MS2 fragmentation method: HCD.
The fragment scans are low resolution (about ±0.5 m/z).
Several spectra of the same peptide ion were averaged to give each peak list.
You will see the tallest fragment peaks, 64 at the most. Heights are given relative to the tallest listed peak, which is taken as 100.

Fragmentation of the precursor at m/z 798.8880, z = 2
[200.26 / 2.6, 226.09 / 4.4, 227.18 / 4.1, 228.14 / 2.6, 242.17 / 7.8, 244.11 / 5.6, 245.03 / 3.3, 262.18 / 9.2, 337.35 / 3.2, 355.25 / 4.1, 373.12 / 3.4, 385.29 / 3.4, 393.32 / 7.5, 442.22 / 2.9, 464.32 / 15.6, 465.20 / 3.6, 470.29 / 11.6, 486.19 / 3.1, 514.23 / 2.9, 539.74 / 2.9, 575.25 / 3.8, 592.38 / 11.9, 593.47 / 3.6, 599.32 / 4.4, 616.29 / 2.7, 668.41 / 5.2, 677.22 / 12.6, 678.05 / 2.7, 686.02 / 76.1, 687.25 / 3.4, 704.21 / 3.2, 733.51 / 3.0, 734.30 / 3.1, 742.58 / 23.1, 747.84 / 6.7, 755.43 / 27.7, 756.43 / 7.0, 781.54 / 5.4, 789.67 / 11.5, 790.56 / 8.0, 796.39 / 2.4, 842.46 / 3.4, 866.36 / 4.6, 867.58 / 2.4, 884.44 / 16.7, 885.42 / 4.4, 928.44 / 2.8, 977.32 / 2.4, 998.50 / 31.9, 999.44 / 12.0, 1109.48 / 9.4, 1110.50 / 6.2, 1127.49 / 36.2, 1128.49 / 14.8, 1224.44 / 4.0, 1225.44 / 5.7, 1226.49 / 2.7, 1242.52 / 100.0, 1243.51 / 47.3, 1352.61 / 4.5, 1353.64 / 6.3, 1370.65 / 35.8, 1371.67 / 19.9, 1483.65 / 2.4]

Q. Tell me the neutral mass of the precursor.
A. M = (m/z − 1.00728) × 2 = 1595.761 Da.

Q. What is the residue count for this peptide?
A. 13 amino acid residues.

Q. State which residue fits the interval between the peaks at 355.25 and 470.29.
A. The residue mass of aspartate (D) is 115.03, which matches the gap of 115.04.

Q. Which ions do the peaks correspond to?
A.
| m/z | ion |
|---|---|
| 227.18 | b2 |
| 244.11 | y2-H2O |
| 262.18 | y2 |
| 337.35 | b3-H2O |
| 355.25 | b3 |
| 393.32 | y3 |
| 464.32 | y4 |
| 465.20 | y4 iso1 |
| 470.29 | b4 |
| 575.25 | y5-NH3 |
| 592.38 | y5 |
| 593.47 | y5 iso1 |
| 599.32 | b5 |
| 686.02 | y11^2 |
| 742.58 | y12^2 |
| 755.43 | y6 |
| 756.43 | y6 iso1 |
| 789.67 | parent-H2O^2 |
| 842.46 | b7 |
| 866.36 | y7-H2O |
| 884.44 | y7 |
| 885.42 | y7 iso1 |
| 998.50 | y8 |
| 999.44 | y8 iso1 |
| 1109.48 | y9-H2O |
| 1127.49 | y9 |
| 1128.49 | y9 iso1 |
| 1225.44 | y10-NH3 |
| 1226.49 | y10-NH3 iso1 |
| 1242.52 | y10 |
| 1243.51 | y10 iso1 |
| 1352.61 | y11-H2O |
| 1353.64 | y11-NH3 |
| 1370.65 | y11 |
| 1371.67 | y11 iso1 |
| 1483.65 | y12 |

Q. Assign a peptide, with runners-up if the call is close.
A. LLKDENEYQAMSR
P(correct): 0.99
Next best: none close